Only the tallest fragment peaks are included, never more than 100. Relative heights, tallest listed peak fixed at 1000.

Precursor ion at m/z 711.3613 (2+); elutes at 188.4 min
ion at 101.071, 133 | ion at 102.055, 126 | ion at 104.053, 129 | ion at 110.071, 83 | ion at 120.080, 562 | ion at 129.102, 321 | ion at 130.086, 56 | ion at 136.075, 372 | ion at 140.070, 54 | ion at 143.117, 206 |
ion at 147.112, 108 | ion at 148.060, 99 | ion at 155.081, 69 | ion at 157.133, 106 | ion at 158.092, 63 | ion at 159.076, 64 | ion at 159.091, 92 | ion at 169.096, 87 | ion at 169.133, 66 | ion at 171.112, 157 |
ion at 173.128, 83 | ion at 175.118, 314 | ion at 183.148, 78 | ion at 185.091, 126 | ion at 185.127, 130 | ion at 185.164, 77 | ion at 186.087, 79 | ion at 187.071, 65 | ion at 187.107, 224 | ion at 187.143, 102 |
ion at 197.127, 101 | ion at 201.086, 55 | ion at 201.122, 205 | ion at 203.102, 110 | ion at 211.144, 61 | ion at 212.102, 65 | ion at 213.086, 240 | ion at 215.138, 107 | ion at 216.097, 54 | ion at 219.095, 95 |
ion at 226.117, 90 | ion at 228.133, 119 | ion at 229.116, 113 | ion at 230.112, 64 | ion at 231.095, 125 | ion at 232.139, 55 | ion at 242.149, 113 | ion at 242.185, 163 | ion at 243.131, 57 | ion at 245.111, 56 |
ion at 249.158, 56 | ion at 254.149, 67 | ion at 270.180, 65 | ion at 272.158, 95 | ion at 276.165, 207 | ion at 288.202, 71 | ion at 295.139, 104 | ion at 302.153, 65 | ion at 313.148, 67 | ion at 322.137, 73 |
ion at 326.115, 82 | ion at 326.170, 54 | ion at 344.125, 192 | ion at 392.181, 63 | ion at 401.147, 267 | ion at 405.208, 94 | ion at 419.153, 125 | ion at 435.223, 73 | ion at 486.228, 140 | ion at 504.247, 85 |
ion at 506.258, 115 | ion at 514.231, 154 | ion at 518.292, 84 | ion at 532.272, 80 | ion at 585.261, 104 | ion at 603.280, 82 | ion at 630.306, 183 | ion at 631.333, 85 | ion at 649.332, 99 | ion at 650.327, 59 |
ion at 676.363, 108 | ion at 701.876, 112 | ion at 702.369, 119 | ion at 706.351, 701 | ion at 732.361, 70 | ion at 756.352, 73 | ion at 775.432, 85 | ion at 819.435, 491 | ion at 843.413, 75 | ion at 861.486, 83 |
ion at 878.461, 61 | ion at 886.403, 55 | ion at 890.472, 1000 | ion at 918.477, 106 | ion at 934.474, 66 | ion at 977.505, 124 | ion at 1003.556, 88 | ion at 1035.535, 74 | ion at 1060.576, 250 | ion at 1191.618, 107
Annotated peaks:
890.472  y8
706.351  y6
819.435  y7
175.118  y1
401.147  b4-H2O
1060.576  y10
213.086  b2-H2O
276.165  y2
143.117  internal GI-CO
344.125  b3-H2O
171.112  internal GI
514.231  b5-H2O
185.127  internal IA
104.053  immonium M
102.055  a1
419.153  b4
231.095  b2
242.149  internal GIA
203.102  a2
1191.618  y11
215.138  internal IE-CO
157.133  internal IA-CO
649.332  y5
405.208  y3
1003.556  y9
518.292  y4
603.280  b6
302.153  internal MGI
158.092  y1-NH3
243.131  internal IE
Assignment: ETMGIALGMIETR
Estimated confidence: confident
Mods: none | Elemental formula: C59H104N16O20S2 | Calculated monoisotopic mass: 1420.7054 Da | Mass error: +1.8 ppm | Bond coverage: 11 of 12 | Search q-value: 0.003 | Peptide ends: one end was not made by the enzyme | Order not fixed by the main ion series: E1-T2

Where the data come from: Recorded for this sample: organism: Synechococcus; treatment: cyanophage infection. Digestion was done with trypsin. Instrument = Q Exactive; fragmentation = HCD.